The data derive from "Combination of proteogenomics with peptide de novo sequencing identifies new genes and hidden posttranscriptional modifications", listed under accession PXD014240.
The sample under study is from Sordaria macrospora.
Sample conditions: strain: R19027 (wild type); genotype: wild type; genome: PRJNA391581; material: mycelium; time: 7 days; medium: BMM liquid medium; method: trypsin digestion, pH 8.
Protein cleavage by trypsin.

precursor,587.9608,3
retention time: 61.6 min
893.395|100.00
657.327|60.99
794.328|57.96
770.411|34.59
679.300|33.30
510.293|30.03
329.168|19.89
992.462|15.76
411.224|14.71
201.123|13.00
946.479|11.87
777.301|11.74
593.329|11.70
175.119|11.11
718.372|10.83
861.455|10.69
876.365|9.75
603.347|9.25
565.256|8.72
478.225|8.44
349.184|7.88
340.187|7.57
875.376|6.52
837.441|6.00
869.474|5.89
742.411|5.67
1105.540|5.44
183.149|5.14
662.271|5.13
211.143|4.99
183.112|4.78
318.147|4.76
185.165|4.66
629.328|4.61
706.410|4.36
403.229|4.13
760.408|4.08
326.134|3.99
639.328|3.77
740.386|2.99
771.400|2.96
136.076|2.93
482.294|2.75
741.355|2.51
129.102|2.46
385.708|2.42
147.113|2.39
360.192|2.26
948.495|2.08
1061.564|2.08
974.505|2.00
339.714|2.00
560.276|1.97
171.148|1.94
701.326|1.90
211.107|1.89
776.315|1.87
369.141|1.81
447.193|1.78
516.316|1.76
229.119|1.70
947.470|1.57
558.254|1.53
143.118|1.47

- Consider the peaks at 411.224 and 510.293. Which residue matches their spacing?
  Spacing 99.069 -> valine (V), residue mass 99.068.

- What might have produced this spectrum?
  PLEAVM(+15.99)IVVDNSESSR
Confidence in the match: 0.99

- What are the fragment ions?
  y1 (175.119) | a2 (183.149) | b2 (211.143) | internal AVM(+15.99) (318.147) | b3 (340.187) | y3 (349.184) | internal VM(+15.99)I (360.192) | b4 (411.224) | internal EAVM(+15.99) (447.193) | y4 (478.225) | a5 (482.294) | b5 (510.293) | y5 (565.256) | b6-CH4SO (593.329) | a6 (629.328) | b6 (657.327) | y6-NH3 (662.271) | y6 (679.300) | b7-CH4SO (706.410) | a7 (742.411) | b7 (770.411) | y7-H2O (776.315) | y7-NH3 (777.301) | y7 (794.328) | b8 (869.474) | y8-H2O (875.376) | y8-NH3 (876.365) | y8 (893.395) | y9 (992.462) | y10 (1105.540)

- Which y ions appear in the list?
  y1, y3, y4, y5, y6, y7, y8, y9 and y10.

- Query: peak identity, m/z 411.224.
  m/z 411.224 is labelled b4, which refers to the first 4 residues (PLEA), charge 1+.

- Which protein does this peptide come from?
  VWFA domain-containing protein (SMACR_00467, A0A8S9A381), residues 2 to 17.